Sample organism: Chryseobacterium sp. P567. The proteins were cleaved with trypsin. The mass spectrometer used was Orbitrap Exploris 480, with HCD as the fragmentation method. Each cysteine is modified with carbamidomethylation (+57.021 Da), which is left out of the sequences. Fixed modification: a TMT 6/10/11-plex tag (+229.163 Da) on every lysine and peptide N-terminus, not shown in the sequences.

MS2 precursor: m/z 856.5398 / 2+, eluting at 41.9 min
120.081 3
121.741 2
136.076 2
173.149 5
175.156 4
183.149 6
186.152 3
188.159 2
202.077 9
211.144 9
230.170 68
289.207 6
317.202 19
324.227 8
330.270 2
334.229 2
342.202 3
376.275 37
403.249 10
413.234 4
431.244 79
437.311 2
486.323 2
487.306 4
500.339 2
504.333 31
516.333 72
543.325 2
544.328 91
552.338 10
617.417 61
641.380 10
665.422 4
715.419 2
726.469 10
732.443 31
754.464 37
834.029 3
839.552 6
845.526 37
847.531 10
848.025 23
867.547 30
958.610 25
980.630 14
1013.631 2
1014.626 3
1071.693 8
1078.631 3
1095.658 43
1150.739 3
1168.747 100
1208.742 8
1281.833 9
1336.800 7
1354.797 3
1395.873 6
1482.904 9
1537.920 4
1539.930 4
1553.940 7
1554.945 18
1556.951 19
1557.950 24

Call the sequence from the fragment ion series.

The precursor ion (m/z 856.5398, charge 2+) has a neutral mass of 1711.065 Da.

Here is the y series, read from the C-terminus and starting from water plus a proton (19.018):
y1 376.275: +357.257 = K(+229.16)
y2 504.333: +128.058 = Q
y3 617.417: +113.084 = L/I
y4 732.443: +115.026 = D
y5 845.526: +113.083 = L/I
y6 958.610: +113.084 = L/I
y7 1071.693: +113.083 = L/I
y8 1168.747: +97.054 = P
y9 1281.833: +113.086 = L/I
y10 1395.873: +114.040 = N
From the final y ion to the whole peptide (MH+): 316.20 = S with the terminal +229.16

b ions in order from the N-terminus, measured from a proton (1.007):
b1 317.202: +316.195 = S with the terminal +229.16
b2 431.244: +114.042 = N
b3 544.328: +113.084 = L/I
b4 641.380: +97.052 = P
b5 754.464: +113.084 = L/I
b6 867.547: +113.083 = L/I
b7 980.630: +113.083 = L/I
b8 1095.658: +115.028 = D
b9 1208.742: +113.084 = L/I
b10 1336.800: +128.058 = Q
From the last b ion to the whole peptide (MH+, less water): 357.26 = K(+229.16)

Peptide: SNLPIILDIQK | calculated mass: 1711.065 Da. Telling L from I takes more than these masses.

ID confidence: 99%
Labelled peaks: internal LP-CO 183.149, internal LP 211.144, cleaved tag 230.170, a1 289.207, b1 317.202, internal LPI 324.227, internal ILD 342.202, y1 376.275, a2 403.249, b2-H2O 413.234, b2 431.244, internal LPII 437.311, y2-H2O 486.323, y2-NH3 487.306, y2 504.333, a3 516.333, b3 544.328, internal PIILD 552.338, y3 617.417, b4 641.380, internal PIILDI 665.422, y4-NH3 715.419, a5 726.469, y4 732.443, b5 754.464, a6 839.552, y5 845.526, precursor-H2O 2+ 847.531, precursor-NH3 2+ 848.025, b6 867.547, y6 958.610, b7 980.630, y7 1071.693, b8-NH3 1078.631, b8 1095.658, y8-H2O 1150.739, y8 1168.747, b9 1208.742, y9 1281.833, b10 1336.800, y10 1395.873